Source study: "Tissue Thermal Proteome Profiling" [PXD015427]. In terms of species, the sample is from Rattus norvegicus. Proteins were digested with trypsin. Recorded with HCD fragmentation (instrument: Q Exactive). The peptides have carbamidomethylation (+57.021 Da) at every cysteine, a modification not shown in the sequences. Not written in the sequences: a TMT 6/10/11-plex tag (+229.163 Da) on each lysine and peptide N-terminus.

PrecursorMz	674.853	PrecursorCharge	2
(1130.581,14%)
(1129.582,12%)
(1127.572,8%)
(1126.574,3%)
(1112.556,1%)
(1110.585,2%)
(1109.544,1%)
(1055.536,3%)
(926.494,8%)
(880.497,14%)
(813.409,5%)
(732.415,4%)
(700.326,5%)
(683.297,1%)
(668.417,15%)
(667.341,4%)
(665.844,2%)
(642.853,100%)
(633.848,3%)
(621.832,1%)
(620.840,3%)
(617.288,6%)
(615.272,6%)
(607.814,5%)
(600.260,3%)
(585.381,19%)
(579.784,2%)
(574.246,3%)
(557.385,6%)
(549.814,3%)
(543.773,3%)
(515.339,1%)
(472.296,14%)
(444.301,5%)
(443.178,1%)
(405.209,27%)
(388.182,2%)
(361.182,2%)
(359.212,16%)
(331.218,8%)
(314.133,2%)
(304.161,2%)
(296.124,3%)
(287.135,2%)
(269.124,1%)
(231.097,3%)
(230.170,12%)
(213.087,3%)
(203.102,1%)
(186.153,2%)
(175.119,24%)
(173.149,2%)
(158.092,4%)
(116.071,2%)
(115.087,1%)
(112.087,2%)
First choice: ELLM(ox)PDTER
Certainty: confident, 99%
Molecular formula: C54[13C]4H98N13[15N]O20S; Calculated mass: 1347.6907 Da; Intensity explained: 77%; Bond coverage: 7 of 8; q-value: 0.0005; Protein match: Importin 4 (Predicted), isoform CRA_b (Ipo4, A6KH24); Protein positions: 12-20; Measured neutral mass: 1347.691 Da; Order not fixed by the main ion series: P5-D6
Identified fragments: y1 = 175.12, y2 = 304.16, y3 = 405.21, y5 = 617.29, b1 = 359.21, b2 = 472.30, b3 = 585.38, b4 = 732.42, y1-NH3 = 158.09, y2-NH3 = 287.14, y3-NH3 = 388.18, y5-NH3 = 600.26, y6-CH4SO = 700.33, y7-CH4SO = 813.41, y8-CH4SO = 926.49, b4-CH4SO = 668.42, b6-CH4SO = 880.50, b8-CH4SO = 1110.59, a1 = 331.22, a2 = 444.30, a3 = 557.39, precursor-CH4SO²⁺ = 642.85, precursor-H2O²⁺ = 665.84, internal-PDT-H2O = 296.12, internal-PDT = 314.13, internal-PDTE = 443.18, imm(R-NH3) = 112.09, tag ion = 230.17